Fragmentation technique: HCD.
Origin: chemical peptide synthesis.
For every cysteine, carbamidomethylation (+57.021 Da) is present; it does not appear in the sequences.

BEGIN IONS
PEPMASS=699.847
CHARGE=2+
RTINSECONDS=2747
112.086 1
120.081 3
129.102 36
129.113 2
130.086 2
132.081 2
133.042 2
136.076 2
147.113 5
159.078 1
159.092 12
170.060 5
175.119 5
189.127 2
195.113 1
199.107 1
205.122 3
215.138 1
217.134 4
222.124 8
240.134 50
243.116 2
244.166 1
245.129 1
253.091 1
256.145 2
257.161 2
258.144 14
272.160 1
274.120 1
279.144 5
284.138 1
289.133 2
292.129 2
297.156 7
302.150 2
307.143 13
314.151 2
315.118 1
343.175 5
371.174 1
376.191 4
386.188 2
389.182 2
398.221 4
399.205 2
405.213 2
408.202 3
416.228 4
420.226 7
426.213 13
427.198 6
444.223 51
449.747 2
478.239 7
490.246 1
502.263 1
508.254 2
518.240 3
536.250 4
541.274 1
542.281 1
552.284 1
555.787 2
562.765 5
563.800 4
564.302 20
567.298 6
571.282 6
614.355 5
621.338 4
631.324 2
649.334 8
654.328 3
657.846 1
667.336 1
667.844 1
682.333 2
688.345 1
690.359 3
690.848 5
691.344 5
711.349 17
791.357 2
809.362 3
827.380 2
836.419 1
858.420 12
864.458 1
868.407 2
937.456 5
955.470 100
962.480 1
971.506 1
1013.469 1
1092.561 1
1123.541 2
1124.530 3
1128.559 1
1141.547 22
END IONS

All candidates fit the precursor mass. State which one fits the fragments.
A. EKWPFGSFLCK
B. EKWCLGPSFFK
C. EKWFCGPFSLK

A fits best. Counting the matched b and y ions gives 16 for A, 8 for B and 7 for C.

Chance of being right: 99%
Fragment ions:
120.08: F immonium
129.10: y1-H2O
130.09: y1-NH3
133.04: C(cam) immonium
147.11: y1
159.09: W immonium
217.13: PF-CO internal
240.13: b2-H2O
245.13: PF internal
256.15: WP-CO internal
258.14: b2
274.12: LC internal
284.14: WP internal
289.13: y2-H2O
292.13: FGS internal
302.15: PFG internal
307.14: y2
389.18: PFGS internal
405.21: GSFL internal
416.23: a3
420.23: y3
426.21: b3-H2O
427.20: b3-NH3
444.22: b3
478.24: y8++
536.25: PFGSF internal
541.27: b4
562.77: y9-NH3++
567.30: y4
571.28: y9++
649.33: PFGSFL internal
654.33: y5
688.35: b5
690.85: p-H2O++
691.34: p-NH3++
711.35: y6
858.42: y7
937.46: y8-H2O
955.47: y8
1092.56: b9
1123.54: y9-H2O
1124.53: y9-NH3
1141.55: y9